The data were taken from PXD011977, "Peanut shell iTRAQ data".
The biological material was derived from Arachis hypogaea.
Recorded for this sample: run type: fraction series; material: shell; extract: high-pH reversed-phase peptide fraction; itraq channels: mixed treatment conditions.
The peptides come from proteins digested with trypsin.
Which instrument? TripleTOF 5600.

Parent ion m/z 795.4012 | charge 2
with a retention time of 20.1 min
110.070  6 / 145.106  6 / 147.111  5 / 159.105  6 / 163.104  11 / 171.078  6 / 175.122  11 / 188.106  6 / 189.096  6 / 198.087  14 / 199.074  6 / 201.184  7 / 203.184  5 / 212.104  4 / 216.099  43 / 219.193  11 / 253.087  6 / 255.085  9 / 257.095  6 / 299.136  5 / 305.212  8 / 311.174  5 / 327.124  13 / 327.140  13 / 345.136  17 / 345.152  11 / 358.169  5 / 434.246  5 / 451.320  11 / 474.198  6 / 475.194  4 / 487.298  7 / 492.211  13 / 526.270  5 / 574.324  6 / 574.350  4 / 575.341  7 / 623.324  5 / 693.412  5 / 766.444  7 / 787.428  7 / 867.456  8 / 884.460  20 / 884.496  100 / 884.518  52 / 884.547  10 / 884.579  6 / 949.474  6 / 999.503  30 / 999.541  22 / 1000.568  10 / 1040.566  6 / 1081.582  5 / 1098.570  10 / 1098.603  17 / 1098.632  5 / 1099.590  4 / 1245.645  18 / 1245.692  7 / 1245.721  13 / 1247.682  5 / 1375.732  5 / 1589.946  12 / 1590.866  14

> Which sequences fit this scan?
1. NTEFVDPNVSQLAR - 99%

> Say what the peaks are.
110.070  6 unknown / 145.106  6 unknown / 147.111  5 unknown / 159.105  6 unknown / 163.104  11 unknown / 171.078  6 unknown / 175.122  11 y1 / 188.106  6 a2 / 189.096  6 unknown / 198.087  14 b2-H2O / 199.074  6 b2-NH3 / 201.184  7 unknown / 203.184  5 unknown / 212.104  4 internal-PN / 216.099  43 b2 / 219.193  11 unknown / 253.087  6 unknown / 255.085  9 unknown / 257.095  6 unknown / 299.136  5 unknown / 305.212  8 unknown / 311.174  5 unknown / 327.124  13 b3-H2O / 327.140  13 unknown / 345.136  17 b3 / 345.152  11 unknown / 358.169  5 unknown / 434.246  5 unknown / 451.320  11 unknown / 474.198  6 b4-H2O / 475.194  4 unknown / 487.298  7 y4 / 492.211  13 b4 / 526.270  5 unknown / 574.324  6 y5 / 574.350  4 unknown / 575.341  7 unknown / 623.324  5 y11++ / 693.412  5 unknown / 766.444  7 unknown / 787.428  7 y7 / 867.456  8 y8-NH3 / 884.460  20 unknown / 884.496  100 y8 / 884.518  52 unknown / 884.547  10 unknown / 884.579  6 unknown / 949.474  6 unknown / 999.503  30 y9 / 999.541  22 unknown / 1000.568  10 unknown / 1040.566  6 unknown / 1081.582  5 y10-NH3 / 1098.570  10 unknown / 1098.603  17 y10 / 1098.632  5 unknown / 1099.590  4 unknown / 1245.645  18 y11 / 1245.692  7 unknown / 1245.721  13 unknown / 1247.682  5 unknown / 1375.732  5 unknown / 1589.946  12 unknown / 1590.866  14 unknown